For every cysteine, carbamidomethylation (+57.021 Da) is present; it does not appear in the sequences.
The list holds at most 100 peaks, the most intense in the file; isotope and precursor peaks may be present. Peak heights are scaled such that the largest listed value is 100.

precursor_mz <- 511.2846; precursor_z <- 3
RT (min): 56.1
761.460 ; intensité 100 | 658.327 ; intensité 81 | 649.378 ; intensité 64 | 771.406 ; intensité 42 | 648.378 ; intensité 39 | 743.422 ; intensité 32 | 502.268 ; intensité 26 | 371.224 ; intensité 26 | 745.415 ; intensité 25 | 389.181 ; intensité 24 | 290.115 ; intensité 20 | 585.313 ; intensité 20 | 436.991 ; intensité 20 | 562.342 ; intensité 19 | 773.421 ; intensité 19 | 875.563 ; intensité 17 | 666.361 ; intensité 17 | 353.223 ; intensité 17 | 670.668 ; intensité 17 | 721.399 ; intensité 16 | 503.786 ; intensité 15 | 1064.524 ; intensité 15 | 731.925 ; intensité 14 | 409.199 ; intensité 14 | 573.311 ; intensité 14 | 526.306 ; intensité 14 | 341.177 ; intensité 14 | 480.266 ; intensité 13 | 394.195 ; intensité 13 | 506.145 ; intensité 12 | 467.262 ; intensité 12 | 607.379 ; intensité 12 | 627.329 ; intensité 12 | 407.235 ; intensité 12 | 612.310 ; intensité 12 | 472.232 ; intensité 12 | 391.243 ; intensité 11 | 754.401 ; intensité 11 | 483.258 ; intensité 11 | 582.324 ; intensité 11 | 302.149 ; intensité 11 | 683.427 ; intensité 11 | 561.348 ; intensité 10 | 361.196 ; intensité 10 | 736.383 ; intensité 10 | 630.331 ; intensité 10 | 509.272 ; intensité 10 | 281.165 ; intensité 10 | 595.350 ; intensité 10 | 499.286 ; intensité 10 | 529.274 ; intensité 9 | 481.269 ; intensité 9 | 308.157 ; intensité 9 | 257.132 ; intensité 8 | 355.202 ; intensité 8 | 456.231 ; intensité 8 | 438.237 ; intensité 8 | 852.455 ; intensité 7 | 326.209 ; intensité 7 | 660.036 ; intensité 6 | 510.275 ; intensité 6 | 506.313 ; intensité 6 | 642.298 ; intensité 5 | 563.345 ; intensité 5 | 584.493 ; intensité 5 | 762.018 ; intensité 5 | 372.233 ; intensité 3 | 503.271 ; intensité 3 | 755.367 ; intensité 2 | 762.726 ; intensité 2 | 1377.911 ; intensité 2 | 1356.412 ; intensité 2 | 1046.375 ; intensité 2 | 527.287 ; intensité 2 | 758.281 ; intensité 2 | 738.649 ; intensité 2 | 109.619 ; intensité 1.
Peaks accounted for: 391.243 = y3+ | 561.348 = y5+ | 648.378 = y6+ | 761.460 = y7+ | 582.324 = y11++ | 527.287 = b6+ | 658.327 = b7+ | 771.406 = b8+ | 372.233 = y7-H2O++ | 509.272 = b6-H2O+ | 630.331 = a7+ | 355.202 = int PTVG | 510.275 = b6-H2O+ iso1
Match: APTVGTMLLSGIMLK (prob. 0.90)
Modifications: none; Elemental formula: C68H122N16O19S2; Theoretical neutral mass: 1530.8514 Da; Precursor mass error: -12.6 ppm; Neutral mass: 1530.832 Da; Order not shown by the fragments: A1-V4, G5-T6, G11-I12, M13-K15

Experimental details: In terms of species, the sample is from Flavobacterium johnsoniae. The enzyme used for digestion was trypsin. Instrument | timsTOF Pro.